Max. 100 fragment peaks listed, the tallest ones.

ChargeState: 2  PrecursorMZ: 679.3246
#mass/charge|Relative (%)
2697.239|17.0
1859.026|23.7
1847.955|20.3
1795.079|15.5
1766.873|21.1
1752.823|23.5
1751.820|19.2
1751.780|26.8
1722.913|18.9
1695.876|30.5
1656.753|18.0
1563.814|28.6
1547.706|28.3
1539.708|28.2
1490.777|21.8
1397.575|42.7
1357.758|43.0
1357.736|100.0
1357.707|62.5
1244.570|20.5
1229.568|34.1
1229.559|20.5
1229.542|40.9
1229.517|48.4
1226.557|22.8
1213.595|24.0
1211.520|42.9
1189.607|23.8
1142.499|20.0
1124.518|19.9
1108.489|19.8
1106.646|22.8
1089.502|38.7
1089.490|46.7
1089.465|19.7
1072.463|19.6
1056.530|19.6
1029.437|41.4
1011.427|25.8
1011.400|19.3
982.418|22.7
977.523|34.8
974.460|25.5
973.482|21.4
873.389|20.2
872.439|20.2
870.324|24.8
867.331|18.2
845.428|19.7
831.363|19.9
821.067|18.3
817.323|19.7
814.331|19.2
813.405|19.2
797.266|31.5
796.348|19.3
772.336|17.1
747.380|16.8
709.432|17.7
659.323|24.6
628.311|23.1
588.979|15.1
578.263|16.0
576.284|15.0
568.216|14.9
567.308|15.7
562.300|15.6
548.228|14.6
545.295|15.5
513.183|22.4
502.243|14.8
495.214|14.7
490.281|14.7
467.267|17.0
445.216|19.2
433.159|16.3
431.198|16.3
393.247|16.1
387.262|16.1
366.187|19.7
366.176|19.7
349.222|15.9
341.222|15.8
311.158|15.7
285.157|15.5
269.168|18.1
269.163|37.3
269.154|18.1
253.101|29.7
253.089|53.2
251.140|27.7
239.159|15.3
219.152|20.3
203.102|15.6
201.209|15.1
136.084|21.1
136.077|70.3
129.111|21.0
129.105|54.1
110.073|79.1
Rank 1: KSLTNDWEDHL
Probability correct: 99%
Mass error: +2.7 ppm
Explained intensity: 21%
Cleavages seen: 9 of 10
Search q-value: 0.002
Order not shown by the fragments: T4-N5
Peak annotations: {"imm. H": 110.073, "b9": 1089.490, "y10-H2O": 1211.520, "y8": 1029.437, "y10": 1229.542, "y2": 269.163, "y8-H2O": 1011.427, "b8": 974.460, "b6": 659.323, "b10": 1226.557, "y9": 1142.499, "y9-H2O": 1124.518, "b7": 845.428, "y3-H2O": 366.176, "b9-NH3": 1072.463, "y6": 814.331, "internal-WEDH": 568.216, "y4-H2O": 495.214}

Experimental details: The origin of the sample is Homo sapiens. Experimental condition: run type: fraction series; strain: IHW09084; material: HLA-homozygous B lymphoblastoid cells; medium: RPMI with 15% fetal bovine serum and sodium pyruvate; extract: HLA-DQ-bound peptides (SPVL3 antibody affinity eluate); fraction: RP-HPLC fraction 21. No protease step here; the peptides were measured undigested. The data come from TripleTOF 5600.